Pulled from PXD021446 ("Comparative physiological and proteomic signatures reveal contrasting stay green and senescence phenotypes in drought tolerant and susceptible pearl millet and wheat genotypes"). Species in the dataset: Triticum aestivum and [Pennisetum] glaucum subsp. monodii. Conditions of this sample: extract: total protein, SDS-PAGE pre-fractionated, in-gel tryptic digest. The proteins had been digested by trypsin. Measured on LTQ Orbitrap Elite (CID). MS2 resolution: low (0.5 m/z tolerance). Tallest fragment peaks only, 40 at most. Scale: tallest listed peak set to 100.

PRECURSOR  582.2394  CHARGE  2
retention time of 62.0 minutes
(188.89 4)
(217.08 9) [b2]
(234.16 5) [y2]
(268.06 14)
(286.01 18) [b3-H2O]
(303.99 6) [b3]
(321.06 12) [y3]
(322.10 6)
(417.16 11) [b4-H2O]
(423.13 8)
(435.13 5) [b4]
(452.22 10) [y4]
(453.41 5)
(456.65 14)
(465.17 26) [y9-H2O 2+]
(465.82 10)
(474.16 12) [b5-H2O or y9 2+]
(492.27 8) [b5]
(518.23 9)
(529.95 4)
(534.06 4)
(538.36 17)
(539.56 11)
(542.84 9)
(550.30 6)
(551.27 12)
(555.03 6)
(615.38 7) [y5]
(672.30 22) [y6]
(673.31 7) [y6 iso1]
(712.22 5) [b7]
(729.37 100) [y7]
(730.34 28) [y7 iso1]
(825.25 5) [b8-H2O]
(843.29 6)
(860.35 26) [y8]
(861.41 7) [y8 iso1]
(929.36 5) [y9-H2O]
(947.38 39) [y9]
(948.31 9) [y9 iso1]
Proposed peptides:
1) DTSMGGYMSSK | 0.99
PTMs: none
Chemical formula: C46H74N12O19S2
Mass error: +0.7 ppm
Explained intensity: 72%
Cleavages seen: 8 of 10
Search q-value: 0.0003
Stretches of unproven order: D1-T2, S10-K11